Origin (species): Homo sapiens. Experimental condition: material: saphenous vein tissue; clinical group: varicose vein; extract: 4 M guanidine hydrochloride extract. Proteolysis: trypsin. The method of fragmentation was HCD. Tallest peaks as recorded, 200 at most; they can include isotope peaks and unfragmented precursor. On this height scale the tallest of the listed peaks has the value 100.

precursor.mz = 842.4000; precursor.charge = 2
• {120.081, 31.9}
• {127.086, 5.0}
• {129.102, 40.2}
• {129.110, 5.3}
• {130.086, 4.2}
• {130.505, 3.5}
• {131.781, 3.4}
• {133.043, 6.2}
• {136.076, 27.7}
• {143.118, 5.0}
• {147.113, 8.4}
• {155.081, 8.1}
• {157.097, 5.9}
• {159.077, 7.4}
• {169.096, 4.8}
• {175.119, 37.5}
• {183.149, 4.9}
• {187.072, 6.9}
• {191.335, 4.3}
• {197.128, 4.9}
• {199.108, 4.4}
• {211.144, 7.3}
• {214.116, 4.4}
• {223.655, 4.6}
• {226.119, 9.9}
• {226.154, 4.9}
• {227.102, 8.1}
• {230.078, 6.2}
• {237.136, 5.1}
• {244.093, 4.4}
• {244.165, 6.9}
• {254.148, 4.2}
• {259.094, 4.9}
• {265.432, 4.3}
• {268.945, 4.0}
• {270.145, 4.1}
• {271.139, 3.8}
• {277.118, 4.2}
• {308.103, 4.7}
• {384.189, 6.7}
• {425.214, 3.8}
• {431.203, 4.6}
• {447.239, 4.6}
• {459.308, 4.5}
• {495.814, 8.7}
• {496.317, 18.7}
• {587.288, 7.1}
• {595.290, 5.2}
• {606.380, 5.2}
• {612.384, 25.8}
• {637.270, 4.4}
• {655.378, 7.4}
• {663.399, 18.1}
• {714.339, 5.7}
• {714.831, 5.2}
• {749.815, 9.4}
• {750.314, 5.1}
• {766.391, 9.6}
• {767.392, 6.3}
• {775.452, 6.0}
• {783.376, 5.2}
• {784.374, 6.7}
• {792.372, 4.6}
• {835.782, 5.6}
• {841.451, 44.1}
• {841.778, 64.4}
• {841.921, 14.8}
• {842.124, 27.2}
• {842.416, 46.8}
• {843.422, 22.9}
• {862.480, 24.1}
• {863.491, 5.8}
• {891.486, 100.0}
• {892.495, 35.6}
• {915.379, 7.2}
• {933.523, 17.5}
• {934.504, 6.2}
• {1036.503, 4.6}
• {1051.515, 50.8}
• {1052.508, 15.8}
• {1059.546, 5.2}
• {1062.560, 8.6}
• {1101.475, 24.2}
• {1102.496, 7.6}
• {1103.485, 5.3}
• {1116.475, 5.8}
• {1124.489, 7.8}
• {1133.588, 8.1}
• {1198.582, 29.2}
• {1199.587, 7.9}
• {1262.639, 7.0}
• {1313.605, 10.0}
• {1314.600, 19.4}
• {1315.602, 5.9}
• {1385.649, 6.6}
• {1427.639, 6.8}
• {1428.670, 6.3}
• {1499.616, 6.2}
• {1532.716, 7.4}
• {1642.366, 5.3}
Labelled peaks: 120.081 = F immonium, 129.102 = a2, 133.043 = C(cam) immonium, 157.097 = b2, 175.119 = y1, 459.308 = y4, 606.380 = y5, 663.399 = y6, 714.831 = y12++, 891.486 = y8, 892.495 = y8 13C, 1051.515 = y9, 1198.582 = y10, 1199.587 = y10 13C, 1313.605 = y11
What it could be: {"VGVN(deam)DFC(cam)PMGFGVKR": "75%", "VGVNDFC(cam)PMGFGVKR as its M+1 isotope": "25%"}
Source protein: Biglycan (BGN, P21810) | Neutral mass: 1682.785 Da